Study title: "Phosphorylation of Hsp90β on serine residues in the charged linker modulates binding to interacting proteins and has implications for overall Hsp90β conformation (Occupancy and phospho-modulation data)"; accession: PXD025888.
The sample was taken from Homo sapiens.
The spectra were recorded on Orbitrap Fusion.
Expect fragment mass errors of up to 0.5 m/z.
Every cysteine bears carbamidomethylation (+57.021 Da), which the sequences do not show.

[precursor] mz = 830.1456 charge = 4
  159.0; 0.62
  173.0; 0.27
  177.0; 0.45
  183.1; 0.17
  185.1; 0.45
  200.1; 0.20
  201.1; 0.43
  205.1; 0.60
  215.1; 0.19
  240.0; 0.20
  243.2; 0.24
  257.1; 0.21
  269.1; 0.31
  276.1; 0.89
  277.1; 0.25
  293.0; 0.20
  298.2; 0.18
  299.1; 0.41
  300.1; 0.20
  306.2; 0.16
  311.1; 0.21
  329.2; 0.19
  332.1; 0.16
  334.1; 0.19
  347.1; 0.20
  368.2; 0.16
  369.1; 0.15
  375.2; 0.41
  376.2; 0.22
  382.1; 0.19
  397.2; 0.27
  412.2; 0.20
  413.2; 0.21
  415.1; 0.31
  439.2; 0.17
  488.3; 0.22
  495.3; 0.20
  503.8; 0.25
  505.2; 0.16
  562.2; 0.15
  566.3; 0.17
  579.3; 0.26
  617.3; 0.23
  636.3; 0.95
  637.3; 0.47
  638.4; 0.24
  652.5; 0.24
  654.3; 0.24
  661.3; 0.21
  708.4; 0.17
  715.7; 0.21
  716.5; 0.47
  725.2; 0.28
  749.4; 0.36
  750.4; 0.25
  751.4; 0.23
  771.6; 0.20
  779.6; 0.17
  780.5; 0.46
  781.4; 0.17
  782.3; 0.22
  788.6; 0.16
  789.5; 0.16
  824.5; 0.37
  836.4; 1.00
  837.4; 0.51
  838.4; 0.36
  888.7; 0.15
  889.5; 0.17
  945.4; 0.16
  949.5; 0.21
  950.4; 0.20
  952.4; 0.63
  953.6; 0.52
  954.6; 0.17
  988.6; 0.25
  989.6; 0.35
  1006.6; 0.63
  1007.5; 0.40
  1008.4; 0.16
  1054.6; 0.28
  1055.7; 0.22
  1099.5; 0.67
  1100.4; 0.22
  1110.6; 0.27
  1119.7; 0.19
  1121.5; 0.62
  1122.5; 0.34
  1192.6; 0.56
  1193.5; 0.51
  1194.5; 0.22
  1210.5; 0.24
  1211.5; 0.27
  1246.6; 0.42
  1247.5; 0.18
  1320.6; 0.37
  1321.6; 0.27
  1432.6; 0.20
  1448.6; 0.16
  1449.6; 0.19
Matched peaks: a2 (177.0), y1 (185.1), b2 (205.1), b3 (276.1), y2 (298.2), b4 (375.2), b5 (488.3), y10++ (503.8), y5 (579.3), b6 (617.3), y6 (636.3), y6 iso1 (637.3), y7 (749.4), y16++ (824.5), y8 (836.4), y8 iso1 (837.4), y9 (949.5), y10 (1006.6), y10 iso1 (1007.5), y20++ or b19-H2O++ (1054.6), b20++ (1099.5), y11 (1121.5), y11 iso1 (1122.5), y12 (1192.6), y12 iso1 (1193.5), b11 (1210.5), y13 (1320.6), y13 iso1 (1321.6), y14 (1448.6)
Match: GFAVLEYETAEMAEEAQQQADGLSLGGSHLR[Label:13C(6)15N(4)]
Confidence in the match: confident
Modifications: a heavy SILAC label on R31 | Elemental formula: C135[13C]6H219N35[15N]4O51S | Calculated mass: 3316.5546 Da | Cleavages seen: 19 of 30 | Protein match: Ribonucleoprotein PTB-binding 1 (RAVER1, Q8IY67) | Protein positions: 263-293 | Residues whose order the peaks leave open: G1-F2, Y7-E11, M12-E15, A16-Q17, G27-H29